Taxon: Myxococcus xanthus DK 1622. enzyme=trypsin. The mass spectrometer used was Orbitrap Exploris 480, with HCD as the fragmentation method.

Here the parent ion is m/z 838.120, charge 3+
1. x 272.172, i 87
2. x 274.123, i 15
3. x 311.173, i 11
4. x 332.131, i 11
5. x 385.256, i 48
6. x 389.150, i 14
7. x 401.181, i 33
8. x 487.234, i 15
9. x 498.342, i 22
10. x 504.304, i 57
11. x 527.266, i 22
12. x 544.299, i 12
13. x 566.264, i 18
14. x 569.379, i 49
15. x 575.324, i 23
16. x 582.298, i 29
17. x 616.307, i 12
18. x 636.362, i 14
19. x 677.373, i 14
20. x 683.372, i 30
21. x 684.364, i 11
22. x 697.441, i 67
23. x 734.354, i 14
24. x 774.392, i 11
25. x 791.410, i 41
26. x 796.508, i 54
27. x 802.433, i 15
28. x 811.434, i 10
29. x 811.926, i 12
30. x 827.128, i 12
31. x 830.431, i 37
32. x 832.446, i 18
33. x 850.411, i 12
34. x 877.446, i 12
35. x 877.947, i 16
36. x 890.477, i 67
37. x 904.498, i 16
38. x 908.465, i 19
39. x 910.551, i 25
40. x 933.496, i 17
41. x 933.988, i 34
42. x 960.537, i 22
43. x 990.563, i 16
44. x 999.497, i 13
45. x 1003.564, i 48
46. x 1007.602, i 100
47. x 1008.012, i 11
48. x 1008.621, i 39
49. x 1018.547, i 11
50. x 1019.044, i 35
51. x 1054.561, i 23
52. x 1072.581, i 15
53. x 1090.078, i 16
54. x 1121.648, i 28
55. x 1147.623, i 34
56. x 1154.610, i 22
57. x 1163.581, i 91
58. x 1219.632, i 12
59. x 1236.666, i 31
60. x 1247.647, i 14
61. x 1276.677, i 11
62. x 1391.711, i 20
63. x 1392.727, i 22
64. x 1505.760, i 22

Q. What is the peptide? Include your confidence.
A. VPFYGLNVLC(+57.02)LDNPNVQALLPR
Conf.: secure, 99%

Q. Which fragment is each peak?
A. y2 (272.172), int LC(+57.02) (274.123), int PNV (311.173), y3 (385.256), int C(+57.02)LD (389.150), int NVLC(+57.02) (487.234), y4 (498.342), y9++ (504.304), y5 (569.379), b6 (677.373), y6 (697.441), b7-NH3 (774.392), b7 (791.410), y7 (796.508), p-NH3+++ (832.446), b8 (890.477), y8 (910.551), y9-NH3 (990.563), b9 (1003.564), y9 (1007.602), y10 (1121.648), b10 (1163.581), y11-NH3 (1219.632), y11 (1236.666), b11 (1276.677), b12 (1391.711), b13 (1505.760)